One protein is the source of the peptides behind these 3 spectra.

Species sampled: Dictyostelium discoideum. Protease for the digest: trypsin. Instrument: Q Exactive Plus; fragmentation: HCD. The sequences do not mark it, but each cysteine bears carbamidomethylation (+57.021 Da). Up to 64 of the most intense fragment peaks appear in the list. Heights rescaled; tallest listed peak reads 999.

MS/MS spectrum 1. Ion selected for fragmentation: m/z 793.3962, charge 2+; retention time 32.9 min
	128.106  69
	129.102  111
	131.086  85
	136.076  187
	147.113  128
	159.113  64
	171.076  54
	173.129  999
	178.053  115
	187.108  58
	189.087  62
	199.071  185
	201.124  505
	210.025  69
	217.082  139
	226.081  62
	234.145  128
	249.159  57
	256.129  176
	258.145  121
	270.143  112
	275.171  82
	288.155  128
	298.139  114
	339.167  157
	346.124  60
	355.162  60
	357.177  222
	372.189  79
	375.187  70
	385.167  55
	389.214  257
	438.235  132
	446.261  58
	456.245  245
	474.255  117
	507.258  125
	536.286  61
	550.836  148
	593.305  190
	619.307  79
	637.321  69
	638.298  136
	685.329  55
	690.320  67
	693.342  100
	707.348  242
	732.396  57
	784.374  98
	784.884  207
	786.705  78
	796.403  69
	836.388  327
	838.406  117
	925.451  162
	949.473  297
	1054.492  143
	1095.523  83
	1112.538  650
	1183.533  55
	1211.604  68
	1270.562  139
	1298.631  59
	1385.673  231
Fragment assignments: {"173.13": "a2+", "1112.54": "y9+", "201.12": "b2+", "836.39": "y7+", "949.47": "y8+", "389.21": "y3+", "456.25": "b5-H2O+", "707.35": "y6+", "1385.67": "y12+", "357.18": "b4-H2O+", "784.88": "precursor-NH3++", "593.31": "y5+", "136.08": "imm(Y)", "147.11": "y1+", "288.16": "b3+", "258.15": "y2-NH3+", "474.26": "b5+", "270.14": "b3-H2O+", "129.10": "y1-H2O+", "693.34": "y12++", "1095.52": "y9-NH3+", "275.17": "y2+", "372.19": "y3-NH3+", "619.31": "b6-H2O+", "375.19": "b4+", "637.32": "b6+", "1211.60": "y10+", "690.32": "y6-NH3+", "159.11": "int(VS-CO)", "536.29": "y4+", "1298.63": "y11+", "187.11": "int(VS)", "446.26": "a5+", "732.40": "b7-H2O+"}
Match: TVSSVYLENGFNQK, probability 99%

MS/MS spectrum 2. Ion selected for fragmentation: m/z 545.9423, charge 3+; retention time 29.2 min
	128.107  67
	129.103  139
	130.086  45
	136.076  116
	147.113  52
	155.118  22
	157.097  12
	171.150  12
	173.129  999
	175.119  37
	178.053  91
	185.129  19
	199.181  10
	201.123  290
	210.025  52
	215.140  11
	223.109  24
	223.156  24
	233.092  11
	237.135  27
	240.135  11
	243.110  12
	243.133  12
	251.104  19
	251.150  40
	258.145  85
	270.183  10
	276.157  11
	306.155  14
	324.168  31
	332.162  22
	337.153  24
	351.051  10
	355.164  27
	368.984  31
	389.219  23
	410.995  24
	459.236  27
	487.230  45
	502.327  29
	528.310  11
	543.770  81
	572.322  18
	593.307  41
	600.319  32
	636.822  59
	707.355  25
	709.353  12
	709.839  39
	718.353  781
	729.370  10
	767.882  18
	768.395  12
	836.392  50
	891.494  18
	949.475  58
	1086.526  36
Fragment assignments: {"173.13": "a2+", "718.35": "y12++", "201.12": "b2+", "129.10": "y1-H2O+", "136.08": "imm(Y)", "258.15": "y2-NH3+", "543.77": "y9++", "636.82": "y11++", "949.48": "y8+", "147.11": "y1+", "836.39": "y7+", "130.09": "y1-NH3+", "487.23": "int(YSVH)", "593.31": "y5+", "251.15": "int(HL)", "709.84": "y12-NH3++", "1086.53": "y9+", "324.17": "int(SVH)", "237.14": "int(VH)", "707.36": "y6+", "223.16": "int(HL-CO)", "223.11": "int(YS-CO)", "389.22": "y3+", "251.10": "int(YS)", "767.88": "y13++", "306.16": "int(SVH-H2O)", "243.13": "int(LE)", "709.35": "y12-H2O++", "243.11": "int(NQ)", "215.14": "int(LE-CO)", "233.09": "int(YS-H2O)"}
Match: TVYSVHLENGFNQK, probability 99%

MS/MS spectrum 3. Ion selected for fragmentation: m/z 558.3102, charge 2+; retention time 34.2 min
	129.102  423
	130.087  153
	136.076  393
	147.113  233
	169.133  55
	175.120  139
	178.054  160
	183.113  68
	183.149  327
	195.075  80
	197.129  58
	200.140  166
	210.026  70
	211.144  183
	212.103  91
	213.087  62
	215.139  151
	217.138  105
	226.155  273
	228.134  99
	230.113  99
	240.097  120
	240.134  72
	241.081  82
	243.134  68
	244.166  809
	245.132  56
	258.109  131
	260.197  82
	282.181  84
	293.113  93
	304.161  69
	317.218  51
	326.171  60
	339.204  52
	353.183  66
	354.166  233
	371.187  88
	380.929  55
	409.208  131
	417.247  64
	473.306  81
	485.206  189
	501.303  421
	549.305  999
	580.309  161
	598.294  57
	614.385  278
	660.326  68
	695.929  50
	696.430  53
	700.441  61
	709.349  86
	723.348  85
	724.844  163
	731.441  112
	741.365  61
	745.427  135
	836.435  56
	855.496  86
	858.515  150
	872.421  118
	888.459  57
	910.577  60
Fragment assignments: {"549.31": "precursor-H2O++", "244.17": "y2+", "129.10": "y1-H2O+", "501.30": "y5+", "183.15": "int(IP-CO)", "614.39": "y6+", "226.16": "y2-H2O+", "147.11": "y1+", "354.17": "b3-NH3+", "485.21": "b4-NH3+", "211.14": "int(IP)", "130.09": "y1-NH3+", "215.14": "int(EL-CO)", "858.52": "y8+", "745.43": "y7+", "258.11": "b2+", "240.10": "b2-H2O+", "217.14": "int(LM-CO)", "230.11": "a2+", "241.08": "b2-NH3+", "243.13": "int(EL)", "353.18": "b3-H2O+", "741.37": "b7-H2O+", "598.29": "b5-NH3+", "245.13": "int(LM)"}
Match: QELMIGSIPK, probability 99%

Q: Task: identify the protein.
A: FNIP repeat-containing protein (DDB_G0283195, Q1ZXF9).

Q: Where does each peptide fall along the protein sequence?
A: QELMIGSIPK (587-596), TVYSVHLENGFNQK (722-735), TVSSVYLENGFNQK (808-821).

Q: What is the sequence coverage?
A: Residue count: 38 covered of 1007 total (4%).